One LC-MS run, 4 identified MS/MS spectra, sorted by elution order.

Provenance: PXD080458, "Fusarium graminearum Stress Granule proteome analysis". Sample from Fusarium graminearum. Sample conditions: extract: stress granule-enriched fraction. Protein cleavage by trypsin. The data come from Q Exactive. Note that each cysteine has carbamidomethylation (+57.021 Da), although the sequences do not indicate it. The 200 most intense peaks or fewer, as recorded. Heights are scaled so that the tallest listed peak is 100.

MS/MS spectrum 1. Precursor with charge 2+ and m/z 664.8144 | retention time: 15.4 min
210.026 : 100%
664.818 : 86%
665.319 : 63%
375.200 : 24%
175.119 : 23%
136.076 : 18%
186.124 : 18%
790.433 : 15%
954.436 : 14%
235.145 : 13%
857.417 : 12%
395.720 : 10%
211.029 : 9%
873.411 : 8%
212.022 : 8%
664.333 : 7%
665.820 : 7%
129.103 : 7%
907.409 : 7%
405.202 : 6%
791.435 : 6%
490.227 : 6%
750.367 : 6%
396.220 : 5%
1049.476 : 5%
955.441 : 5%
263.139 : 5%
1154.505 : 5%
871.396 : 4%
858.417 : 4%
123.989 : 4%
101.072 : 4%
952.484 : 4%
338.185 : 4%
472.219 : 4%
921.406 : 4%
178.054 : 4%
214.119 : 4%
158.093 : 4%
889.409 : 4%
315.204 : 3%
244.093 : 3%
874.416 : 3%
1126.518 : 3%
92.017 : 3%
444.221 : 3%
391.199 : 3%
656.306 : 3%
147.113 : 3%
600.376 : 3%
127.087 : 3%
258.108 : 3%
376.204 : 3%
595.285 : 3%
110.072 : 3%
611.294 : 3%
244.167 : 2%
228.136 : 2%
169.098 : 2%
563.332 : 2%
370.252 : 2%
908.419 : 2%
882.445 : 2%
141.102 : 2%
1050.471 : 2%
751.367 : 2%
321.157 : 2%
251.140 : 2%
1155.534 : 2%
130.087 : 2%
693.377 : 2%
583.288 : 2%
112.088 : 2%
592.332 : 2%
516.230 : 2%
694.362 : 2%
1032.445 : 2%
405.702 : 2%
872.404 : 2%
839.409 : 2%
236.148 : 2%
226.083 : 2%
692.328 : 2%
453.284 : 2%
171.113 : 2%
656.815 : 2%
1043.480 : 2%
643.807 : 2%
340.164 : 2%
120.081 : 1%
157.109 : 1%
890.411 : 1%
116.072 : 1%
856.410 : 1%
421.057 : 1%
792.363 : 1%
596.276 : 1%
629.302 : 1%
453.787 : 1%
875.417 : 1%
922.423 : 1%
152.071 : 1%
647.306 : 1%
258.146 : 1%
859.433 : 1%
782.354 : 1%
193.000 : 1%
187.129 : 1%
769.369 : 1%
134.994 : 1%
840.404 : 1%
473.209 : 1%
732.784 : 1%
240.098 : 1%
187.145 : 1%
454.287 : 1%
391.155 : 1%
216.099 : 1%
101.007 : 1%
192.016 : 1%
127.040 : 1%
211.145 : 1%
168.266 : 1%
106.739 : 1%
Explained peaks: 175.119 (y1); 375.200 (y3); 490.227 (y4); 405.202 (y6++); 583.288 (y9++); 263.139 (b2); 391.199 (b3); 839.409 (b6); 954.436 (b7); 1154.505 (b9); 157.109 (y1-H2O); 158.093 (y1-NH3); 472.219 (y4-H2O); 629.302 (y5-NH3); 792.363 (y6-NH3); 921.406 (y7-NH3); 1049.476 (y8-NH3); 235.145 (a2); 1126.518 (a9); 656.306 (precursor-NH3++); 664.818 (precursor++); 101.072 (Imm-Q); 112.088 (Imm-R-NH3); 136.076 (Imm-Y); 236.148 (a2 iso1); 376.204 (y3 iso1); 405.702 (y6++ iso1); 665.319 (precursor++ iso1); 665.820 (precursor++ iso2); 955.441 (b7 iso1); 1050.471 (y8-NH3 iso1)
Hits:
1. YVQEYRDAER - confident, 99%
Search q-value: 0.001 | Order not fixed by the main ion series: Y5-R6, A8-E9

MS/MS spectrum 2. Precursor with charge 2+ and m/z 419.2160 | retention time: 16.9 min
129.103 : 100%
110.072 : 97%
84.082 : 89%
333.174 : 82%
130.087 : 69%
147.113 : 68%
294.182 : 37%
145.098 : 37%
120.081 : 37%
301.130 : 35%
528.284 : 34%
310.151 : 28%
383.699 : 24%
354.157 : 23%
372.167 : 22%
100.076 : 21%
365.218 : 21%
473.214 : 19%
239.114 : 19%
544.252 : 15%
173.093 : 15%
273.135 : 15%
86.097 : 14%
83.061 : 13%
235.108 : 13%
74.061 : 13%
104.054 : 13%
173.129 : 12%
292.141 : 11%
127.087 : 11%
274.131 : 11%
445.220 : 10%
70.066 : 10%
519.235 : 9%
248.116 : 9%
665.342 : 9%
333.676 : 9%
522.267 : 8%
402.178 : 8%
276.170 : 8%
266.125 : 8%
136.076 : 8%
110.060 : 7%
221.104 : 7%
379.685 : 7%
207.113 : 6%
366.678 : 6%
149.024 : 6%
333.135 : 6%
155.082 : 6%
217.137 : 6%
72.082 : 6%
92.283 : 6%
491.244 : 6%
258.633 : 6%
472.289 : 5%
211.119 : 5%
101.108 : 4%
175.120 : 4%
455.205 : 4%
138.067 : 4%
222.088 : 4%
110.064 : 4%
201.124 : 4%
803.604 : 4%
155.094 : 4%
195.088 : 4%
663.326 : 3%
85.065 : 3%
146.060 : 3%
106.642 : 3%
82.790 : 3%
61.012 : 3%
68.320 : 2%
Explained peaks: 147.113 (y1); 294.182 (y2); 365.218 (y3); 528.284 (y4); 665.342 (y5); 333.174 (y5++); 383.699 (y6++); 173.093 (b2); 310.151 (b3); 473.214 (b4); 544.252 (b5); 129.103 (y1-H2O); 130.087 (y1-NH3); 276.170 (y2-H2O); 155.082 (b2-H2O); 292.141 (b3-H2O); 455.205 (b4-H2O); 145.098 (a2); 445.220 (a4); 207.113 (int. YA-CO); 211.119 (int. TH-CO); 221.104 (int. TH-H2O); 235.108 (int. YA); 239.114 (int. TH); 273.135 (int. HY-CO); 301.130 (int. HY); 372.167 (int. HYA); 402.178 (int. THY); 519.235 (int. HYAF); 74.061 (Imm-T); 84.082 (Imm-K-NH3); 101.108 (Imm-K); 110.072 (Imm-H); 120.081 (Imm-F); 136.076 (Imm-Y); 333.676 (y5++ iso1)
Hits:
1. ATHYAFK - confident, 99%
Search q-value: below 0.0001 | Order not fixed by the main ion series: none

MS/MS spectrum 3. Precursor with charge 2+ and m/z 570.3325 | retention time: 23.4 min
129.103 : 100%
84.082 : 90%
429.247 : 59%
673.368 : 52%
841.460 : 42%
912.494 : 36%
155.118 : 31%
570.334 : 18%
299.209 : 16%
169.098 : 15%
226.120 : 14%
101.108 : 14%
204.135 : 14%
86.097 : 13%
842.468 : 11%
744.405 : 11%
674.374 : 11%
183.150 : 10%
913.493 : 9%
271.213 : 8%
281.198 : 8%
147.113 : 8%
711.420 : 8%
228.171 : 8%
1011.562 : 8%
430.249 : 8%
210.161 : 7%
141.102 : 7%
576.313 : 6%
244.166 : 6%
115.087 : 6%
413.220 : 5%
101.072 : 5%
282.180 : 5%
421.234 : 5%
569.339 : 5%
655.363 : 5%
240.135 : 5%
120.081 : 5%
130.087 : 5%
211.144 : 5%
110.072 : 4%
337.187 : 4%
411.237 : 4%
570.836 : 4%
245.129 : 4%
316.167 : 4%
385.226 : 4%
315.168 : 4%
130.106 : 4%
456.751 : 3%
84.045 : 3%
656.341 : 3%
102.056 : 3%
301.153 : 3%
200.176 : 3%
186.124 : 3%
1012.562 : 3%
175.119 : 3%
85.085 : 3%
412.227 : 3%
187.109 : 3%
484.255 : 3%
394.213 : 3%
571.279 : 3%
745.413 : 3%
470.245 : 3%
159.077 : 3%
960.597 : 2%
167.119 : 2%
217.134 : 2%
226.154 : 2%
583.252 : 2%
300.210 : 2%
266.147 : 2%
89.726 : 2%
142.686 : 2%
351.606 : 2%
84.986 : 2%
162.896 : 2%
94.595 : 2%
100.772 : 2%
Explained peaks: 147.113 (y1); 204.135 (y2); 429.247 (y4); 576.313 (y5); 673.368 (y6); 337.187 (y6++); 744.405 (y7); 841.460 (y8); 421.234 (y8++); 912.494 (y9); 456.751 (y9++); 1011.562 (y10); 228.171 (b2); 299.209 (b3); 711.420 (b7); 129.103 (y1-H2O); 130.087 (y1-NH3); 186.124 (y2-H2O); 187.109 (y2-NH3); 315.168 (y3-NH3); 411.237 (y4-H2O); 656.341 (y6-NH3); 210.161 (b2-H2O); 211.144 (b2-NH3); 281.198 (b3-H2O); 282.180 (b3-NH3); 101.108 (a1); 200.176 (a2); 271.213 (a3); 570.334 (precursor++); 141.102 (int. AP-CO); 169.098 (int. AP); 217.134 (int. PF-CO); 226.120 (int. PQ); 240.135 (int. APA); 245.129 (int. PF); 316.167 (int. APF); 413.220 (int. PAPF); 84.045 (Imm-Q-NH3); 84.082 (Imm-K-NH3); 101.072 (Imm-Q); 120.081 (Imm-F); 85.085 (Imm-K-NH3 iso1); 130.106 (y1-H2O iso1); 300.210 (b3 iso1); 430.249 (y4 iso1); 570.836 (precursor++ iso1); 674.374 (y6 iso1); 745.413 (y7 iso1); 842.468 (y8 iso1); 913.493 (y9 iso1); 1012.562 (y10 iso1)
Hits:
1. KVAPAPFPQGK - confident, 99%
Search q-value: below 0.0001 | Order not fixed by the main ion series: P8-Q9

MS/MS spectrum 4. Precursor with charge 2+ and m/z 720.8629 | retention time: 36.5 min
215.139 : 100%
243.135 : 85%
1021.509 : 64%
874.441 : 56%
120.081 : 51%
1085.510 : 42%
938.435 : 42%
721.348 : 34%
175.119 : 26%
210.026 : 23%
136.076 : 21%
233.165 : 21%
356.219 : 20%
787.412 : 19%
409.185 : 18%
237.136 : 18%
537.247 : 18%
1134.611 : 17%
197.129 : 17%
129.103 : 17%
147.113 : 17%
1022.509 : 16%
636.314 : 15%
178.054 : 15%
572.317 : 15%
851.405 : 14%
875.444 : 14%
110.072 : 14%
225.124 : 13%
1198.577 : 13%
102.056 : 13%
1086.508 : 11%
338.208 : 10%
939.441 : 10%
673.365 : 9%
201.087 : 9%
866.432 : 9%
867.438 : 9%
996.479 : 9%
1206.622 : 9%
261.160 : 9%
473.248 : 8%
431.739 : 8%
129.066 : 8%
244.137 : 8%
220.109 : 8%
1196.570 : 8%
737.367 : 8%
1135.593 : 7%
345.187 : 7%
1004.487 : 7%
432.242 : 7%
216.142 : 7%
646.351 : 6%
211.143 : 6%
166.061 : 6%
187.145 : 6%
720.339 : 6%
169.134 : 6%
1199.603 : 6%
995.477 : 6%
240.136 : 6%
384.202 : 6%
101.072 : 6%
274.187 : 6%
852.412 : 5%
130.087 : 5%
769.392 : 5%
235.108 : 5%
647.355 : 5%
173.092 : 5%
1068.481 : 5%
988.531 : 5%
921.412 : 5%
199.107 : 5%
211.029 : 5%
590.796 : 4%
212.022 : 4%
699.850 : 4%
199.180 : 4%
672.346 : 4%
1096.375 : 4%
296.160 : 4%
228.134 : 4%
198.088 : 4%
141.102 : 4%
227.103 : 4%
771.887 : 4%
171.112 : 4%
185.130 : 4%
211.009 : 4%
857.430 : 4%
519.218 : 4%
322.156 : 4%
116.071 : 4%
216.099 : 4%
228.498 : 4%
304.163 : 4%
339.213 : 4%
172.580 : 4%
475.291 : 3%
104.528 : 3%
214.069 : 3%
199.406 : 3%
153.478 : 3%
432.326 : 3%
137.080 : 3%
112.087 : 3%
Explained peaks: 175.119 (y1); 322.156 (y2); 409.185 (y3); 537.247 (y4); 636.314 (y5); 737.367 (y6); 851.405 (y7); 938.435 (y8); 1085.510 (y9); 243.135 (b2); 356.219 (b3); 345.187 (y3-CH4SO); 473.248 (y4-CH4SO); 572.317 (y5-CH4SO); 673.365 (y6-CH4SO); 787.412 (y7-CH4SO); 874.441 (y8-CH4SO); 921.412 (y8-NH3); 1021.509 (y9-CH4SO); 1068.481 (y9-NH3); 590.796 (y10-H2O++); 225.124 (b2-H2O); 338.208 (b3-H2O); 102.056 (a1); 215.139 (a2); 198.088 (int. NT-H2O); 216.099 (int. NT); 228.134 (int. VQ); 233.165 (int. IF-CO); 235.108 (int. FS); 261.160 (int. IF); 101.072 (Imm-Q); 112.087 (Imm-R-NH3); 120.081 (Imm-F); 216.142 (a2 iso1); 244.137 (b2 iso1); 339.213 (b3-H2O iso1); 852.412 (y7 iso1); 875.444 (y8-CH4SO iso1); 939.441 (y8 iso1); 1022.509 (y9-CH4SO iso1); 1086.508 (y9 iso1)
Hits:
1. EIIFSNTVQSM[+15.9949]R - confident, 99%
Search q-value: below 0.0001 | Order not fixed by the main ion series: E1-I2